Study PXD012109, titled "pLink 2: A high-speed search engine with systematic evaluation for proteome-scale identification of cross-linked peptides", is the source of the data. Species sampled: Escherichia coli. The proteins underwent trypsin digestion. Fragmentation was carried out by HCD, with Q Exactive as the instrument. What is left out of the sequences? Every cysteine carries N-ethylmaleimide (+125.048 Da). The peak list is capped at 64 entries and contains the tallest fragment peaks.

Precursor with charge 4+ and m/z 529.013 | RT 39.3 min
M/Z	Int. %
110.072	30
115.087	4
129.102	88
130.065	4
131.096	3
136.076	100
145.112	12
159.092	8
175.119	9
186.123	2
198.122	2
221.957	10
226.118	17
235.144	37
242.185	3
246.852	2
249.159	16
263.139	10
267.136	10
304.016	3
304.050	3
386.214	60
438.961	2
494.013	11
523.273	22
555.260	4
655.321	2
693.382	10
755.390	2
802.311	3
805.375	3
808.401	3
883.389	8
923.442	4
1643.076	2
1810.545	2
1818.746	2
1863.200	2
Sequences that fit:
- VYLKPQWM(ox)QDDGIHPNR: 0.90
- VYLKPQW(ox)MQDDGIHPNR: 0.10
The doubt is over which residue is modified.
Mods: oxidation on M8
Monoisotopic mass: 2112.0211 Da
Explained intensity: 61%
Bond coverage: 8 of 16
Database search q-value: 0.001
Protein: Thioesterase 1/protease 1/lysophospholipase L1 (tesA, P0ADA1)
Protein's organism: Escherichia coli
Neutral mass: 2112.023 Da
Ions assigned (first sequence): {"110.072": "imm H", "136.076": "imm Y", "159.092": "imm W", "175.119": "y1", "226.118": "internal-PQ", "235.144": "a2", "242.185": "internal-LK", "263.139": "b2", "386.214": "y3", "523.273": "y4", "693.382": "y6", "805.375": "y13^2+", "808.401": "y7", "923.442": "y8"}